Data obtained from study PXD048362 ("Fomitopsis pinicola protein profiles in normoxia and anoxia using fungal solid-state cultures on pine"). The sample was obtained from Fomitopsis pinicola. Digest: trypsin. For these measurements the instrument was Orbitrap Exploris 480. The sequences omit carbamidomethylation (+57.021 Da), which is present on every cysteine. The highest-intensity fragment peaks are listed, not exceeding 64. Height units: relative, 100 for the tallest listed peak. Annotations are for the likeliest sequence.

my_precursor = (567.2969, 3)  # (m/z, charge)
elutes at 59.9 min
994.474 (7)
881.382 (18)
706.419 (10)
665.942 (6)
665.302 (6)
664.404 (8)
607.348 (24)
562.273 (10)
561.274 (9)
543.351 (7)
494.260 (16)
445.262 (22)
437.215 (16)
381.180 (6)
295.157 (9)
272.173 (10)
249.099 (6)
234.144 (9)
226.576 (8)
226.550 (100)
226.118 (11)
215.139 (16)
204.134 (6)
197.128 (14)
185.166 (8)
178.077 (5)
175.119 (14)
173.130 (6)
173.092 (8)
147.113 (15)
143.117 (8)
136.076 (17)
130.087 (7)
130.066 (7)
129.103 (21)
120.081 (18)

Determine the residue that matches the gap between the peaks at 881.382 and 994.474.
Gap of 113.092 observed, consistent with residue mass 113.084 for leucine or isoleucine (L/I).

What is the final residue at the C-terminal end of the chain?
K, lysine.

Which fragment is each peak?
y(1) 147.113; y(2) 234.144; y(3) 381.180; y(4) 494.260; y(5) 607.348; y(6) 706.419; b(4) 437.215; b(6) 665.302; b(8) 881.382; b(9) 994.474; y(1)-H2O 129.103; y(1)-NH3 130.087; y(5)-CH4SO 543.351; a(2) 143.117

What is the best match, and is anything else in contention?
AVHEPMTDLVILM(+15.99)SK
Estimated confidence: 99%

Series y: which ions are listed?
y1, y2, y3, y4, y5 and y6.

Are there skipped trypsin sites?
Missed cleavages: none.

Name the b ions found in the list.
b4, b6, b8 and b9.